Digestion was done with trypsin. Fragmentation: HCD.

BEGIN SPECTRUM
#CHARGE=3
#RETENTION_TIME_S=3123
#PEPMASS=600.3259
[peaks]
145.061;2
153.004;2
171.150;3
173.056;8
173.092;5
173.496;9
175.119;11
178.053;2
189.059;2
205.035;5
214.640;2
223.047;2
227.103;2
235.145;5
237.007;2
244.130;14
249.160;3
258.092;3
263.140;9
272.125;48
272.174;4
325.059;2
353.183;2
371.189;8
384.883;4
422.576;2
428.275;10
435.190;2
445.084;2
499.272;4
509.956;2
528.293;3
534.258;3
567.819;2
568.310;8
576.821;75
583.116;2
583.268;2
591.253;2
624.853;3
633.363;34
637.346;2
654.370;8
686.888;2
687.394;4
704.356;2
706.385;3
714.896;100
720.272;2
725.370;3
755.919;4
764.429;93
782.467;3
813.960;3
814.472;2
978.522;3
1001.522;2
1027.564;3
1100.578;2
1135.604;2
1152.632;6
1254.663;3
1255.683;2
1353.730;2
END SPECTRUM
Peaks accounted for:
- 175.119: y1
- 428.275: y3
- 214.640: y3 2+
- 654.370: y5
- 782.467: y6
- 528.293: y8 2+
- 1152.632: y9
- 576.821: y9 2+
- 633.363: y10 2+
- 714.896: y11 2+
- 764.429: y12 2+
- 509.956: y12 3+
- 813.960: y13 2+
- 173.056: b2
- 272.125: b3
- 371.189: b4
- 534.258: b5
- 637.346: y5-NH3
- 1135.604: y9-NH3
- 567.819: y9-H2O 2+
- 568.310: y9-NH3 2+
- 624.853: y10-NH3 2+
- 706.385: y11-NH3 2+
- 755.919: y12-NH3 2+
- 353.183: b4-H2O
- 145.061: a2
- 244.130: a3
- 227.103: internal PE
- 235.145: internal VY-CO
- 258.092: internal PC(cam)
- 263.140: internal VY
- 499.272: internal PC(cam)IK
- 725.370: internal PC(cam)IKPE
Matches:
* DGVVYLPC(cam)IKPEPRR 0.99
Modifications: carbamidomethylation on C8
Precursor mass error: -0.1 ppm
Share of listed intensity explained: 85%
Backbone bonds with an ion: 10 of 14
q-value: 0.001
Precursor neutral mass: 1797.956 Da